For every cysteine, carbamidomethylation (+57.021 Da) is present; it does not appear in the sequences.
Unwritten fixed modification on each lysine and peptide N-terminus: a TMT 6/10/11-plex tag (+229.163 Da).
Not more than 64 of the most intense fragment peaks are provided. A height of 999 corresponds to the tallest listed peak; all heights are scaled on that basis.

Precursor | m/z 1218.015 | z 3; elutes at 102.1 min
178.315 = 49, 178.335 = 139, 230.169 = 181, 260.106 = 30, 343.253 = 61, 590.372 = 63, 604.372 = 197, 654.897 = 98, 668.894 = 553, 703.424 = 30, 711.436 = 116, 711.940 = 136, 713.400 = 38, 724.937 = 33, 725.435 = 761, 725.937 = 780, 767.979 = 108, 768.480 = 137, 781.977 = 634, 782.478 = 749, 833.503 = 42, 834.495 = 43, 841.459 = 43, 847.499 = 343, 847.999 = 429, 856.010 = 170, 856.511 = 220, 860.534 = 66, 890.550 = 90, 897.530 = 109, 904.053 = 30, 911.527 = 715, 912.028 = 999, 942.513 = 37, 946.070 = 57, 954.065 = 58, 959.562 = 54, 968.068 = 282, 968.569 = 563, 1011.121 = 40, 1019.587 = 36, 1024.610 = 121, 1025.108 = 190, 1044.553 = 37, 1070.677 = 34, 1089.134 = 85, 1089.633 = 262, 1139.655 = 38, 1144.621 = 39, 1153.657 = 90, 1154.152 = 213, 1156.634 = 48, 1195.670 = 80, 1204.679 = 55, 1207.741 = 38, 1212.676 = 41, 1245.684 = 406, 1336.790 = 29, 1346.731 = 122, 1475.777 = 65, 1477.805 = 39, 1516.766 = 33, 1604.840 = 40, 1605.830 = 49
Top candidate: ICKPLHELIMQLLEETPEEKQTTIA, probability 0.99
Modifications: only the fixed ones; Elemental formula: C154[13C]12H278N35[15N]3O48S2; Monoisotopic mass: 3651.0236 Da; Protein: Platelet-activating factor acetylhydrolase IB subunit alpha2 (PAFAH1B2, P68402); Species: Homo sapiens; Observed mass: 3651.023 Da
Fragment annotation:
b11(2+)+i 912.03
b8(2+)+i 725.94
b8(2+) 725.44
b9(2+)+i 782.48
b11(2+) 911.53
b9(2+) 781.98
b12(2+)+i 968.57
b7(2+) 668.89
b10(2+)+i 848.00
y9 1245.68
b10(2+) 847.50
b12(2+) 968.07
b15(2+)+i 1154.15
b6(2+) 604.37
b13(2+)+i 1025.11
cleaved tag 230.17
y10 1346.73
b13(2+) 1024.61
b15(2+) 1153.66
y6 890.55
b14(2+) 1089.13
b16-NH3(2+) 1195.67
b3 860.53
y11 1475.78
b1 343.25
b12-NH3(2+) 959.56
int(PEEKQ) 841.46
int(PEEK) 713.40
b6 1207.74
int(PEEKQT) 942.51
y7 1019.59
b5 1070.68
int(MQ) 260.11
b7 1336.79

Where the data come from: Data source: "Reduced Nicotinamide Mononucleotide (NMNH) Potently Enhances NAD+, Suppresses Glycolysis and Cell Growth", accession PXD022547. The sample was prepared from Homo sapiens. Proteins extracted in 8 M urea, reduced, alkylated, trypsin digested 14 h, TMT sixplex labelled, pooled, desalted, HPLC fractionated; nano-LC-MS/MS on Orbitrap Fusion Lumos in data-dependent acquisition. The sample: material: cultured cells. Protease for the digest: trypsin. MS/MS on Orbitrap Fusion Lumos, fragmentation by HCD.